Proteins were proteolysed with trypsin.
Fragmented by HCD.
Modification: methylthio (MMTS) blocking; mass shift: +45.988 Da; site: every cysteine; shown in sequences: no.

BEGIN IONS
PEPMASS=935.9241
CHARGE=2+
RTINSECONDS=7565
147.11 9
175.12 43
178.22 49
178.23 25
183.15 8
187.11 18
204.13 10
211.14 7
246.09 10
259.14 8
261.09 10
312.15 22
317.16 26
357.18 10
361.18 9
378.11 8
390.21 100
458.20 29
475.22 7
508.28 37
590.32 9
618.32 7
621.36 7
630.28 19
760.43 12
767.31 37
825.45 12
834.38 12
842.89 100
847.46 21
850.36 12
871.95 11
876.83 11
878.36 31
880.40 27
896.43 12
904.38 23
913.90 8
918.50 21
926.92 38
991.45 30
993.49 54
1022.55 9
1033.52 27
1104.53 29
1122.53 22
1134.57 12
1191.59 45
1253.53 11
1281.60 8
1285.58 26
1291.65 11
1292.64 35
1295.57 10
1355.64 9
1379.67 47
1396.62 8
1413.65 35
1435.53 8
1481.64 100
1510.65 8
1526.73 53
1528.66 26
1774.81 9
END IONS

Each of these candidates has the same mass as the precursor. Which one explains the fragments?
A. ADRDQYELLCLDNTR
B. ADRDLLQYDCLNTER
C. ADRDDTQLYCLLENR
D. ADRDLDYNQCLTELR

Pick A, ADRDQYELLCLDNTR.

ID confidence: very strong, 99%
Annotation: 175.12 -> y1 | 259.14 -> y2-NH3 | 378.11 -> int CLD | 390.21 -> y3 | 458.20 -> b4 | 618.32 -> y5 | 767.31 -> y6 | 834.38 -> y13-NH3++ | 842.89 -> y13++ | 878.36 -> b7 | 880.40 -> y7 | 926.92 -> precursor-H2O++ | 991.45 -> b8 | 993.49 -> y8 | 1104.53 -> b9 | 1122.53 -> y9 | 1253.53 -> b10 | 1285.58 -> y10 | 1396.62 -> y11-NH3 | 1413.65 -> y11 | 1481.64 -> b12 | 1510.65 -> y12-H2O | 1528.66 -> y12